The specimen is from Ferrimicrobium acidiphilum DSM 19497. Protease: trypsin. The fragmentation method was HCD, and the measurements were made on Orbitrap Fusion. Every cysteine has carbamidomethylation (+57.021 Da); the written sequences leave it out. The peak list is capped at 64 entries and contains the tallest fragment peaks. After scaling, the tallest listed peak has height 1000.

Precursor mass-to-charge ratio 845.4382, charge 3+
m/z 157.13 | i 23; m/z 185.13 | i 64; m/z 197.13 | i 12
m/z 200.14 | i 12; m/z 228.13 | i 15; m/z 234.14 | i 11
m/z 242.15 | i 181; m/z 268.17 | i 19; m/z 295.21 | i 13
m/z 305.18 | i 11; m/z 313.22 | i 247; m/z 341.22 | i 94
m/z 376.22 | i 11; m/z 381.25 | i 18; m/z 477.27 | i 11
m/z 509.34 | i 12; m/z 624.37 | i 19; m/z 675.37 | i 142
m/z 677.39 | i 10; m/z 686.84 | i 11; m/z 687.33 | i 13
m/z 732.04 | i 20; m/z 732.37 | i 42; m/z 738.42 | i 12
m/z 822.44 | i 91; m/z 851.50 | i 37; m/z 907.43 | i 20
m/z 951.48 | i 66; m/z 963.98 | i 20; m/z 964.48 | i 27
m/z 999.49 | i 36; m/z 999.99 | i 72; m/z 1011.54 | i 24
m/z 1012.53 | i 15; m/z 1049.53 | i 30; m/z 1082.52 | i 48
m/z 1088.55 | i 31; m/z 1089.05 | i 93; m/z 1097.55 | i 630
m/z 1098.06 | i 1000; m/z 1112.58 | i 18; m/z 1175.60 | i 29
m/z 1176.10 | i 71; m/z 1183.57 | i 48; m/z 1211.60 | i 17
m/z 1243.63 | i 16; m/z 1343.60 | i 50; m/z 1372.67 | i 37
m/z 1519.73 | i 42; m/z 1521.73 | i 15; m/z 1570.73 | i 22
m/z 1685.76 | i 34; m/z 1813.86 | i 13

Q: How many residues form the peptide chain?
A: It contains 24 residues.

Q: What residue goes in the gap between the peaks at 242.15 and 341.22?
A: The gap comes to 99.07. The residue that fits is valine (V), residue mass 99.07.

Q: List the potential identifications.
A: LAGVPVALKDNLCTMEFPTTAASK
Reliability: 0.99

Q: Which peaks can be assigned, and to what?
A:
157.13  a2
185.13  b2
197.13  internal VP
200.14  internal NL-CO
228.13  internal NL
234.14  y2
242.15  b3
268.17  internal PVA
305.18  y3
313.22  a4
341.22  b4
376.22  y4
381.25  internal PVAL
477.27  y5
509.34  internal PVALK
624.37  internal PVALKD
675.37  y7
822.44  y8
907.43  y16^2+
951.48  y9
963.98  y17^2+
964.48  y17^2+ M+1
999.49  y18^2+
999.99  y18^2+ M+1
1082.52  y10
1088.55  y20-H2O^2+
1089.05  y20-NH3^2+
1097.55  y20^2+
1098.06  y20^2+ M+1
1175.60  y22^2+
1176.10  y22^2+ M+1
1183.57  y11
1343.60  y12
1570.73  y14
1685.76  y15
1813.86  y16